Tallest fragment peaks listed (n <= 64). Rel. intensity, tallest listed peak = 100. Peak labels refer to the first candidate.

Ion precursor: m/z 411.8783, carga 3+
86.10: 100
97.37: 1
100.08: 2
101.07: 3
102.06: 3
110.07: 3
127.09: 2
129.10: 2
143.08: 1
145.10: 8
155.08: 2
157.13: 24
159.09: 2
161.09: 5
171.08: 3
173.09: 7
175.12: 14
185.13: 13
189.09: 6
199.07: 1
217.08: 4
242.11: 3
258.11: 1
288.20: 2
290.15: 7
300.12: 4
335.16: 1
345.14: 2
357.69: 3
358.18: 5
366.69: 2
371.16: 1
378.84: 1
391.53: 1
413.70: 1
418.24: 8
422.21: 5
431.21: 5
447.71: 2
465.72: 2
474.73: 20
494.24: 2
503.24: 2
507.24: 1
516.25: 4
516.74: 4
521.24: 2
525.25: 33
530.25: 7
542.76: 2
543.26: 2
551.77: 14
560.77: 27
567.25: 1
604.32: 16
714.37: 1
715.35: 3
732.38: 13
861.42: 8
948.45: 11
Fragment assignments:
175.12 y1 +R
290.15 y2 +D
418.24 y3 +K
604.32 y4 +W
732.38 y5 +Q
366.69 y5^2+
861.42 y6 +E
431.21 y6^2+
948.45 y7 +S
474.73 y7^2+
525.25 y8^2+ +T
560.77 y9^2+ +A
185.13 b2 +IA
714.37 y5-H2O
715.35 y5-NH3
357.69 y5-H2O^2+
358.18 y5-NH3^2+
422.21 y6-H2O^2+
465.72 y7-H2O^2+
516.25 y8-H2O^2+
516.74 y8-NH3^2+
551.77 y9-H2O^2+
157.13 a2
145.10 int. AT-CO
155.08 int. AT-H2O
161.09 int. TS-CO
171.08 int. TS-H2O
173.09 int. AT
189.09 int. TS
199.07 int. SE-H2O
217.08 int. SE
258.11 int. EQ
345.14 int. SEQ
86.10 immonium L/I
101.07 immonium Q
102.06 immonium E
159.09 immonium W
Shortlist:
- IATSEQWKDR (0.99)
Modified residues: none
Calculated mass: 1232.6149 Da
Share of listed intensity explained: 89%
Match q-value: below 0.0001
Observed mass: 1232.613 Da

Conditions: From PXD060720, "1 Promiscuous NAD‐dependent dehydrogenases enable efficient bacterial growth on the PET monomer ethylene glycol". Sample species: Paracoccus denitrificans SD1. The protease used was trypsin. Peptides were fragmented with HCD and the spectra were recorded on Orbitrap Exploris 480.